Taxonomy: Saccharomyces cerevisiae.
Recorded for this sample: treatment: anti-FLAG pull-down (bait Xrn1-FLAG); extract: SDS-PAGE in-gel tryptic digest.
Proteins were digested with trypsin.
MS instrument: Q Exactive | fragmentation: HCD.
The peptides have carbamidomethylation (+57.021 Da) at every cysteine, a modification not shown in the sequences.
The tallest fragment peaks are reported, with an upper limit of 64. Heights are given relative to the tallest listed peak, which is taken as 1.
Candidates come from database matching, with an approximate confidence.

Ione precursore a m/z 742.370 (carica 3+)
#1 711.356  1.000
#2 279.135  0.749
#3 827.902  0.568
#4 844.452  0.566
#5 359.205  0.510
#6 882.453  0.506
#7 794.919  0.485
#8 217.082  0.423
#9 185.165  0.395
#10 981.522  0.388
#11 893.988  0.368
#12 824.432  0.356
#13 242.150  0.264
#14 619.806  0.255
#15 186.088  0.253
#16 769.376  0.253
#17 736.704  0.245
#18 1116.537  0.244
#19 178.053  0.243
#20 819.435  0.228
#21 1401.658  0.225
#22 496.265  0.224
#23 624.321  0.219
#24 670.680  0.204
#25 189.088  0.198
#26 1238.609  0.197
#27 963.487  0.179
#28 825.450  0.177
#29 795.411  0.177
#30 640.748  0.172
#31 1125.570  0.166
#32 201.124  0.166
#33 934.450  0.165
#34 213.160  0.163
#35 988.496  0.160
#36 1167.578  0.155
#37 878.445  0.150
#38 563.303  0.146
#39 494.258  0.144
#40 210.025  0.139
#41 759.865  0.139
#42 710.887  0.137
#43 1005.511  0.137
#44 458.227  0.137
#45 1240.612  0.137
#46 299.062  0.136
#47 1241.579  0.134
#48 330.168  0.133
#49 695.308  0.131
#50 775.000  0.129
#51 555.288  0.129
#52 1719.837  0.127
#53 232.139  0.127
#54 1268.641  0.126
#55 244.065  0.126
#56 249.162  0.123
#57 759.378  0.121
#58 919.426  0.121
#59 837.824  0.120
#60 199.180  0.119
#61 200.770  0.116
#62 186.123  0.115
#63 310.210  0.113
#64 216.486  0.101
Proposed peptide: SELQIHSSVQEYISQHPSR (confidence 99%)
Mods: none; Formula: C95H149N29O33; Intensity explained: 38%; Bond coverage: 13 of 18; Protein: Eukaryotic translation initiation factor 2A (YGR054W, P53235); Taxon: Saccharomyces cerevisiae; Observed mass: 2224.088 Da
Fragment ions:
189.09 a2
217.08 b2
330.17 b3
359.21 y3
458.23 b4
494.26 y8++
496.27 y4
555.29 b10++
619.81 b11++
624.32 y5
711.36 y6
736.70 precursor-NH3+++
759.38 y13++
795.41 b7
824.43 y7
827.90 y14++
963.49 b9-H2O
1116.54 y9
1238.61 b11
1401.66 b12